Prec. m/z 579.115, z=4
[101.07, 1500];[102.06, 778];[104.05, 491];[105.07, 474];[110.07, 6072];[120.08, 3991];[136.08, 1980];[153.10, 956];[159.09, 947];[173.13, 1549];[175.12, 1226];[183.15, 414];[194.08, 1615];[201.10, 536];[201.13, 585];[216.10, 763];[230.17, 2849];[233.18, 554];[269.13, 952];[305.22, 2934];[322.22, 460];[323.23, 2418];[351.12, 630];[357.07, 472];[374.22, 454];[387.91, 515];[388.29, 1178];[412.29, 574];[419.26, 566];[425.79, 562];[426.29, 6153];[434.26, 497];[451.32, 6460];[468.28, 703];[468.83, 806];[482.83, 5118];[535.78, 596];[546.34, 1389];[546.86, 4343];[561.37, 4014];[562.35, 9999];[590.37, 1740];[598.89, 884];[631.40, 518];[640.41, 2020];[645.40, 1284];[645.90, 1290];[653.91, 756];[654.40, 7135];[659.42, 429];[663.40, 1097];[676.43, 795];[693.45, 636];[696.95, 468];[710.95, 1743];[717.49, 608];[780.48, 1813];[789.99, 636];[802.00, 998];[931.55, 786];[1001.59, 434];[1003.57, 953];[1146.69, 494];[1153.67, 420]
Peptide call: [+304.2071]-NK[+304.2071]LQSQLLSIEK[+304.2071] - 99%
Elemental formula: C85[13C]21H184N20[15N]6O29; Calculated mass: 2312.4249 Da; Cleavages seen: 10 of 11
Labelled peaks: 451.32: y1, 693.45: y3, 780.48: y4, 419.26: b1, 426.29: b2^2+, 482.83: b3^2+, 546.86: b4^2+, 590.37: b5^2+, 654.40: b6^2+, 710.95: b7^2+, 562.35: y2-H2O, 676.43: y3-NH3, 645.40: b6-H2O^2+, 645.90: b6-NH3^2+, 802.00: b9-H2O^2+, 173.13: internal LS-CO, 201.13: internal LS, 216.10: internal QS, 101.07: immonium Q, 102.06: immonium E, 305.22: cleaved tag

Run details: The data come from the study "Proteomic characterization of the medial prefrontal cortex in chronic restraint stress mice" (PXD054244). Organism: Mus musculus. The sample: material: medial prefrontal cortex. Peptides were produced with trypsin as the protease. Analysis was carried out on Orbitrap Fusion Lumos.